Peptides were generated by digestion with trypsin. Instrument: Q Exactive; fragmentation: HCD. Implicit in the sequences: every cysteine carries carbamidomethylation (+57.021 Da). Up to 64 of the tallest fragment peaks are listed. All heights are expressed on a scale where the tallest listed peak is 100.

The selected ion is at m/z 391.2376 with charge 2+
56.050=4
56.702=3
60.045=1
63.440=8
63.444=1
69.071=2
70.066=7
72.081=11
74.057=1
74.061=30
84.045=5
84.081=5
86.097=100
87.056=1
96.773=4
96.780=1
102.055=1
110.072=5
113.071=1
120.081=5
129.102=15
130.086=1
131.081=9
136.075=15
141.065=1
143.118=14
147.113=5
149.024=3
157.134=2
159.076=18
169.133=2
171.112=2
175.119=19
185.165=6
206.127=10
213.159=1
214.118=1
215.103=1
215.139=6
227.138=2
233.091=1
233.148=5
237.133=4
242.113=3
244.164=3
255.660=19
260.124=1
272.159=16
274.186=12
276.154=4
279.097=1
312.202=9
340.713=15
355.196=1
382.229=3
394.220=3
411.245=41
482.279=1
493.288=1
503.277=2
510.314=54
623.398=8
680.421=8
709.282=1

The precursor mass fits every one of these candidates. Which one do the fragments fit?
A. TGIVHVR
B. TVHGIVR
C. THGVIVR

The answer is A. Count the b and y ions that match: 11 for A, 4 for B and 4 for C.

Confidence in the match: 0.99
Identified fragments: 175.119 [y1], 274.186 [y2], 411.245 [y3], 510.314 [y4], 255.660 [y4 2+], 623.398 [y5], 312.202 [y5 2+], 680.421 [y6], 340.713 [y6 2+], 159.076 [b2], 272.159 [b3], 394.220 [y3-NH3], 493.288 [y4-NH3], 141.065 [b2-H2O], 74.061 [a1], 131.081 [a2], 244.164 [a3], 382.229 [precursor-H2O 2+], 143.118 [internal GI-CO], 171.112 [internal GI], 185.165 [internal IV-CO], 213.159 [internal IV], 237.133 [internal VH], 72.081 [imm V], 86.097 [imm L/I], 110.072 [imm H]